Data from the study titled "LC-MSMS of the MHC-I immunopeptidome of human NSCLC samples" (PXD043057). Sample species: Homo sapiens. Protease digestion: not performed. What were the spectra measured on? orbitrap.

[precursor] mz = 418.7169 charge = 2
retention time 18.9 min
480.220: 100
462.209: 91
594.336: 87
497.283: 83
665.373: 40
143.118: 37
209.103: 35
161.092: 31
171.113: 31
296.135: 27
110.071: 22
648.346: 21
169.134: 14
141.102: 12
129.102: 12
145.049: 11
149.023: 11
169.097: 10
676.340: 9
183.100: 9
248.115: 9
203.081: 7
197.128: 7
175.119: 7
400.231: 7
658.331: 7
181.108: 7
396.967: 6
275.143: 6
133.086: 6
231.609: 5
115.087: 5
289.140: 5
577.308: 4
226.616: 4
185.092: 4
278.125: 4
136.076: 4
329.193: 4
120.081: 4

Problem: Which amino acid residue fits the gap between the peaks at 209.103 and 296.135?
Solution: Between the peaks lies a gap of 87.032, matching serine (S), for which the residue mass is 87.032.

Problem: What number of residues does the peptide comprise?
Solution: Peptide length = 9 residues.

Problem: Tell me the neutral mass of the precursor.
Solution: The m/z less the proton mass (1.00728), all multiplied by 2, is 835.419 Da.

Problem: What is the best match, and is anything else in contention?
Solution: HASPSPVAA
Chance of being right: 99%

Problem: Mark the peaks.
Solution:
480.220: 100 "b(5)"
462.209: 91 "b(5)-H2O"
594.336: 87 "none"
497.283: 83 "none"
665.373: 40 "none"
143.118: 37 "internal-VA-CO"
209.103: 35 "b(2)"
161.092: 31 "y(2)"
171.113: 31 "internal-VA"
296.135: 27 "b(3)"
110.071: 22 "immonium H"
648.346: 21 "a(7)"
169.134: 14 "internal-PV-CO"
141.102: 12 "none"
129.102: 12 "none"
145.049: 11 "none"
149.023: 11 "none"
169.097: 10 "none"
676.340: 9 "b(7)"
183.100: 9 "none"
248.115: 9 "none"
203.081: 7 "none"
197.128: 7 "internal-PV"
175.119: 7 "none"
400.231: 7 "none"
658.331: 7 "b(7)-H2O"
181.108: 7 "a(2)"
396.967: 6 "none"
275.143: 6 "none"
133.086: 6 "none"
231.609: 5 "b(5)-H2O++"
115.087: 5 "none"
289.140: 5 "b(6)++"
577.308: 4 "none"
226.616: 4 "none"
185.092: 4 "internal-SP"
278.125: 4 "b(3)-H2O"
136.076: 4 "none"
329.193: 4 "none"
120.081: 4 "none"

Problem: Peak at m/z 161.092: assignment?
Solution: Peak m/z 161.092 -> y(2): the last 2 residues (AA), charge 1+.